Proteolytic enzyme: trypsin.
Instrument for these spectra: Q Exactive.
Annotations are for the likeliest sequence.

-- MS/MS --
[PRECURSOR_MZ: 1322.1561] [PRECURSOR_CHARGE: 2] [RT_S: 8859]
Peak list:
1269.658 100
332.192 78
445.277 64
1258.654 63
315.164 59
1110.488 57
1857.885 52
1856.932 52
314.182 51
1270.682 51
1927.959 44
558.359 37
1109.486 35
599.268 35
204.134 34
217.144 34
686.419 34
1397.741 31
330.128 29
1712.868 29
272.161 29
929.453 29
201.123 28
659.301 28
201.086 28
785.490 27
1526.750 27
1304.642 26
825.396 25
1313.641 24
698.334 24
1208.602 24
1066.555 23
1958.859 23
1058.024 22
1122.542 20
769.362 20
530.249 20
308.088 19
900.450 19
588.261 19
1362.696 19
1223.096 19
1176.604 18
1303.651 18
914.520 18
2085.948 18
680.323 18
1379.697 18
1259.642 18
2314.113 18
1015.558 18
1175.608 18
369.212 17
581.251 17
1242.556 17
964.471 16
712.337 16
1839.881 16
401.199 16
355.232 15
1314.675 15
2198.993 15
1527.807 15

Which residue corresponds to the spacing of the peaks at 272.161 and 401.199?
Difference 129.038, in line with glutamate (E) (residue mass 129.043).

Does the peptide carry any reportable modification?
No modification to report.

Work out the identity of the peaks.
y2 204.134
y3 332.192
y4 445.277
y5 558.359
y6 686.419
y7 785.490
y8 914.520
y11 1269.658
y12 1397.741
y15 1712.868
y16^2+ 900.450
y17 1856.932
y18 1927.959
y18^2+ 964.471
b2 201.123
b3 272.161
b4 401.199
b5 530.249
b20 2085.948
b21 2198.993
y3-18 314.182
y3-17 315.164
y17-17 1839.881
b6-18 599.268
b7-18 698.334
b8-18 769.362
precursor-17^2+ 1313.641
AE internal 201.086
AEE internal 330.128
QLI internal 355.232

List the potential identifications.
SIAEESVAGSGEEKPEEEVQLIQGK
Match probability: 0.99

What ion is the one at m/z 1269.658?
m/z 1269.658 represents y11, namely the last 11 residues (PEEEVQLIQGK), charge 1+.

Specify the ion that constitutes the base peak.
At m/z 1269.658 the ion is y11, which denotes the last 11 residues (PEEEVQLIQGK), charge 1+.

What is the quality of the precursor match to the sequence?
A theoretical m/z of 1322.1534 puts the error at +2.0 ppm.